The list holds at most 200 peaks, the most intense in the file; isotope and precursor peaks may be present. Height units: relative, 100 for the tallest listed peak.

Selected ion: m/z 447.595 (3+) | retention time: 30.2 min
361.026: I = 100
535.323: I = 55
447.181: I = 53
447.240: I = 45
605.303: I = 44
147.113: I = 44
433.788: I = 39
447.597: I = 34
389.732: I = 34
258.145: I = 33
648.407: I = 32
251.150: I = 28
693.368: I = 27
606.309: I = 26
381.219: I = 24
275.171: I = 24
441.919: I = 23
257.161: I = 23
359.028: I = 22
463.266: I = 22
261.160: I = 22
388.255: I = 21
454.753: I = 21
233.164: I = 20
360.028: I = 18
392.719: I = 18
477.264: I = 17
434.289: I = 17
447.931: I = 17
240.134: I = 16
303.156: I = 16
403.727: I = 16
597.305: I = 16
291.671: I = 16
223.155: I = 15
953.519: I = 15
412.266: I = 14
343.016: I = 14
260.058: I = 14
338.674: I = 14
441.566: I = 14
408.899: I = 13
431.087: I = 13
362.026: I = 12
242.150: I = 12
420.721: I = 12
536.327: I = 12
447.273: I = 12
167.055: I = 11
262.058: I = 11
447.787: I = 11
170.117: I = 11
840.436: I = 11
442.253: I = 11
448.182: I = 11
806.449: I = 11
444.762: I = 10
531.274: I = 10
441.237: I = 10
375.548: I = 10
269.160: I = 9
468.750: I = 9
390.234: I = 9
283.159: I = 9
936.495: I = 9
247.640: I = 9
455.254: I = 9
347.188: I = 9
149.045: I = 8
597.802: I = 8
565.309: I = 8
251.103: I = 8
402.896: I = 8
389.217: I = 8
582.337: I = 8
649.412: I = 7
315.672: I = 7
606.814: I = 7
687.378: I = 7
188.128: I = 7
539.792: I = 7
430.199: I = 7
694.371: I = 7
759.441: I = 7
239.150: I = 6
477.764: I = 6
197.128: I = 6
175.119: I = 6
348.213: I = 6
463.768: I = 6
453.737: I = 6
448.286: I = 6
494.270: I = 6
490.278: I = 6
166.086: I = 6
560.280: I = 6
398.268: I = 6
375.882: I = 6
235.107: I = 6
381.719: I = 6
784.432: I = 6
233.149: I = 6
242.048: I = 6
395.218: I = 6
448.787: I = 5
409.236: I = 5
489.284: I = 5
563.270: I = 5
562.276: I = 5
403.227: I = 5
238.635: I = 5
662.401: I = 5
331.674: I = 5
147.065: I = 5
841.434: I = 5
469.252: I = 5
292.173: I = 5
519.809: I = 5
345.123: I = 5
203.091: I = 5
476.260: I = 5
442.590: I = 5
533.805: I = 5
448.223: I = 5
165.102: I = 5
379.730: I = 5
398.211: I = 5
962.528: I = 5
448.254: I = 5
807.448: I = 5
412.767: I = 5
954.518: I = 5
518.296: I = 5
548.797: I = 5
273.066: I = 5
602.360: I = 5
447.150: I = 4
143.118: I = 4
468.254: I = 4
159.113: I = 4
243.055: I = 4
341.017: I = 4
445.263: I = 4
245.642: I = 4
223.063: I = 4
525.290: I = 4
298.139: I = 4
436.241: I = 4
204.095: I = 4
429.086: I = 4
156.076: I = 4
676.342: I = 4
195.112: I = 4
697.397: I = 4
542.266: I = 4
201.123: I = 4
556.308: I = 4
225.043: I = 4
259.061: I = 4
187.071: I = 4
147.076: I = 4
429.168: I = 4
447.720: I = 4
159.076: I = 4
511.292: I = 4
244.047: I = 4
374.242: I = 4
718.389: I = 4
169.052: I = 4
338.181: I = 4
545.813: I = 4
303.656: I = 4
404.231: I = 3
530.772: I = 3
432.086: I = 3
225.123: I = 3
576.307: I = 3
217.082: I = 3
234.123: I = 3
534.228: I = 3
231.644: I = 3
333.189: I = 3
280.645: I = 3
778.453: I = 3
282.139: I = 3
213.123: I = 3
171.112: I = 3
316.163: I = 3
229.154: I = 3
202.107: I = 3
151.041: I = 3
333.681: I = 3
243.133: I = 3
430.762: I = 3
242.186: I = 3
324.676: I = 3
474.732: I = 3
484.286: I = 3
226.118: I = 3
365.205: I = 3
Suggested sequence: HLKDAQIFIQK
ID confidence: 0.50
Other contenders: HLKDAQLFIQK (confidence 0.50)
The I/L forms fit the peaks equally well.
Explained peaks, assuming the first:
mz,ion
147.113,y1 +K
275.171,y2 +Q
388.255,y3 +I
535.323,y4 +F
648.407,y5 +I
962.528,y8 +DAQ
545.813,y9(2+) +K
602.360,y10(2+) +L
251.150,b2 +HL
494.270,b4 +KD
247.640,b4(2+)
565.309,b5 +A
283.159,b5(2+)
693.368,b6 +Q
347.188,b6(2+)
806.449,b7 +I
403.727,b7(2+)
953.519,b8 +F
477.264,b8(2+)
533.805,b9(2+) +I
257.161,y2-H2O
258.145,y2-NH3
518.296,y4-NH3
759.441,y6-NH3
476.260,b4-H2O
238.635,b4-H2O(2+)
676.342,b6-NH3
338.181,b6-H2O(2+)
338.674,b6-NH3(2+)
395.218,b7-NH3(2+)
936.495,b8-NH3
468.254,b8-H2O(2+)
468.750,b8-NH3(2+)
525.290,b9-NH3(2+)
223.155,a2
778.453,a7
441.919,p-NH3(3+)
447.597,p(3+)
374.242,internal IFI
389.217,internal QIF
404.231,b7(2+) 13C
442.253,p-NH3(3+) 13C
442.590,p-NH3(3+) 13C2
447.931,p(3+) 13C
469.252,b8-NH3(2+) 13C
477.764,b8(2+) 13C
536.327,y4 13C
649.412,y5 13C
694.371,b6 13C
807.448,b7 13C
954.518,b8 13C

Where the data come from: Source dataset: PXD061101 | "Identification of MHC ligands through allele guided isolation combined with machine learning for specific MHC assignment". The sample was prepared from Homo sapiens. Experimental condition: strain: LP-1; material: cell line MHC class I immunopeptides; extract: 20% acetonitrile C18 elution. Was there a digestion step? No, the peptides were measured without protease treatment. Fragmentation was carried out by HCD, with Q Exactive as the instrument.